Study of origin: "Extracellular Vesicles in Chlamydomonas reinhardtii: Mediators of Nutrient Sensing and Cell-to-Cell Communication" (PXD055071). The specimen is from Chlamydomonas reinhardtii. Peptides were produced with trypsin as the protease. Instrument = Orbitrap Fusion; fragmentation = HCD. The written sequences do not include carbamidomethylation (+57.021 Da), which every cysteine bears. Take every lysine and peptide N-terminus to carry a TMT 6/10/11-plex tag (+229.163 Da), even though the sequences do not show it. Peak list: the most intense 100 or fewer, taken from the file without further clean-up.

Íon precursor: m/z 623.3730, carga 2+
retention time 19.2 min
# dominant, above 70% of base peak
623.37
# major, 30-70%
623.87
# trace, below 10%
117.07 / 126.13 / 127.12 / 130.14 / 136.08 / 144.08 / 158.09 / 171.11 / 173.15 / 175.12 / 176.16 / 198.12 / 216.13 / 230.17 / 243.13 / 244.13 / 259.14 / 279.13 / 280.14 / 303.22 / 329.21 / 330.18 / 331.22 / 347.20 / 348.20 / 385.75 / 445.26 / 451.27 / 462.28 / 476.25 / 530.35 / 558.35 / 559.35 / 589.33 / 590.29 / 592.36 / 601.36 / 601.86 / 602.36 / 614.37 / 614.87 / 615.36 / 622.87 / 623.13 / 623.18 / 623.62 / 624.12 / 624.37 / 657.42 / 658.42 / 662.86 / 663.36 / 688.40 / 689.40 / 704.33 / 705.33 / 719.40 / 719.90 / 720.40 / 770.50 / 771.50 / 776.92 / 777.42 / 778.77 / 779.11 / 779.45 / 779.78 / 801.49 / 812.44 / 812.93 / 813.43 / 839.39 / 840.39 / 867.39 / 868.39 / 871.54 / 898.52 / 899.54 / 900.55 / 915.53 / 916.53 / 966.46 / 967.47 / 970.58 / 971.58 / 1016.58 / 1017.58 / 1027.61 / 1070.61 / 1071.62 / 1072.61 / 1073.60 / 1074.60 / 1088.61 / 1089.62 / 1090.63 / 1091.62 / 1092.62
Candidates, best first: {"TNIVLEATR": "99%"}
Mods: only the fixed ones
Formula: C51[13C]4H97N14[15N]O17
Theoretical neutral mass: 1244.7291 Da
Bonds covered: 8 of 8
Ion assignments:
623.37 → precursor++
623.87 → precursor++ iso1
130.14 → reporter ion
126.13 → reporter ion
657.42 → b4
899.54 → b6
127.12 → reporter ion
175.12 → y1
770.50 → b5
558.35 → b3
347.20 → y3
230.17 → whole tag
614.37 → precursor-H2O++
614.87 → precursor-H2O++ iso1
915.53 → y8
970.58 → b7
688.40 → y6
900.55 → b6 iso1
445.26 → b2
624.37 → precursor++ iso2
331.22 → b1
259.14 → y2-NH3
530.35 → a3
658.42 → b4 iso1
1071.62 → b8
615.36 → precursor-H2O++ iso2
916.53 → y8 iso1
589.33 → y5
801.49 → y7
771.50 → b5 iso1
158.09 → y1-NH3
971.58 → b7 iso1
330.18 → y3-NH3
303.22 → a1
559.35 → b3 iso1
871.54 → a6
476.25 → y4
243.13 → int(LE)
689.40 → y6 iso1
348.20 → y3 iso1